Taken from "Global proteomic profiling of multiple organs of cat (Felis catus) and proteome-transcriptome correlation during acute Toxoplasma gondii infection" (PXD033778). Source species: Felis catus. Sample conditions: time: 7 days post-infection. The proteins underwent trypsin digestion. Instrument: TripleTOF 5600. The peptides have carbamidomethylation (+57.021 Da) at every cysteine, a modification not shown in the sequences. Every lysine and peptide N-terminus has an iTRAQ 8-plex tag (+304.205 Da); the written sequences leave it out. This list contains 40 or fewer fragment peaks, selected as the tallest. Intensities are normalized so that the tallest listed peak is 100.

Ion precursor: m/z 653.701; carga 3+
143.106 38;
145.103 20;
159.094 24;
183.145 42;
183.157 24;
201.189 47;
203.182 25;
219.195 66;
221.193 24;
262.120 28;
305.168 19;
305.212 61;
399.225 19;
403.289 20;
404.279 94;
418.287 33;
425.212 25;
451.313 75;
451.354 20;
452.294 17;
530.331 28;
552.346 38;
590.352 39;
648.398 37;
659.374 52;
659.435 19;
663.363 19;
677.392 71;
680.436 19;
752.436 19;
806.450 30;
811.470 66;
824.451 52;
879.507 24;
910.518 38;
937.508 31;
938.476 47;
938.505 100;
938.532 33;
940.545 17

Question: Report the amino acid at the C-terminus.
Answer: It is lysine (K).

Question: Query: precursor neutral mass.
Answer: First m/z − 1.00728, then × 3: 1958.081 Da.

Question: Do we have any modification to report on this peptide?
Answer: No modifications to list.

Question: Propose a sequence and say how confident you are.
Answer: VWSFNPIMQTK
Estimated confidence: almost certain

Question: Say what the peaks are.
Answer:
- y1+, 451.313
- y3+, 680.436
- y4+, 811.470
- b1+, 404.279
- b2+, 590.352
- b3+, 677.392
- b4+, 824.451
- b5+, 938.505
- b3-H2O+, 659.374
- b4-H2O+, 806.450
- int. FN, 262.120
- imm(W), 159.094
- intact tag, 305.212